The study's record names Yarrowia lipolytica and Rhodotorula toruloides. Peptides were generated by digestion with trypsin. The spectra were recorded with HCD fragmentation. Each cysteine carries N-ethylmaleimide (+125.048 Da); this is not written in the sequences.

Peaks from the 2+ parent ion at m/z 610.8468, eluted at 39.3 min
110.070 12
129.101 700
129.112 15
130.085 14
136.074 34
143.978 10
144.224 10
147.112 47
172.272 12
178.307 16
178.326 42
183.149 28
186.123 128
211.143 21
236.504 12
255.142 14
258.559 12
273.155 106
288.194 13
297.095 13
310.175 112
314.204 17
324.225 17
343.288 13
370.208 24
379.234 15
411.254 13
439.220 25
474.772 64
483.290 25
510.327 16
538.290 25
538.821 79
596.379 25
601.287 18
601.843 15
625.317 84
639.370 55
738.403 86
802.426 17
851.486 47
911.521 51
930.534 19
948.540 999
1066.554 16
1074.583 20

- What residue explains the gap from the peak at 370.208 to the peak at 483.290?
  The two peaks differ by 113.082; this matches leucine or isoleucine (L/I), residue mass 113.084.

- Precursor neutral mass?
  A neutral mass of 1219.679 Da follows from (m/z − 1.00728) × 2.

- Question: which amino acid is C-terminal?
  K = lysine.

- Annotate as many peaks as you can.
  129.101 (y(1)-H2O), 130.085 (y(1)-NH3), 136.074 (imm. Y), 147.112 (y(1)), 183.149 (int(PI-CO)), 186.123 (int(GK)), 211.143 (int(PI)), 255.142 (b(3)-H2O), 273.155 (b(3)), 310.175 (y(2)), 314.204 (int(IIS)), 324.225 (int(PII)), 370.208 (b(4)), 439.220 (y(3)), 474.772 (y(8)++), 483.290 (b(5)), 510.327 (int(PIISV)), 538.290 (y(4)), 538.821 (y(9)++), 596.379 (b(6)), 601.843 (precursor-H2O++), 625.317 (y(5)), 639.370 (int(PIISVE)), 738.403 (y(6)), 851.486 (y(7)), 911.521 (b(9)), 930.534 (y(8)-H2O), 948.540 (y(8)), 1074.583 (b(10))

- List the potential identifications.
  {"SGKPIISVEYK": "99%"}

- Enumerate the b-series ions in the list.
  b3, b4, b5, b6, b9 and b10.

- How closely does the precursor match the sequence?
  Since the calculated m/z is 610.8479, the error works out to -1.8 ppm.

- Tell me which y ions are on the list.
  y1, y2, y3, y4, y5, y6, y7, y8 and y9.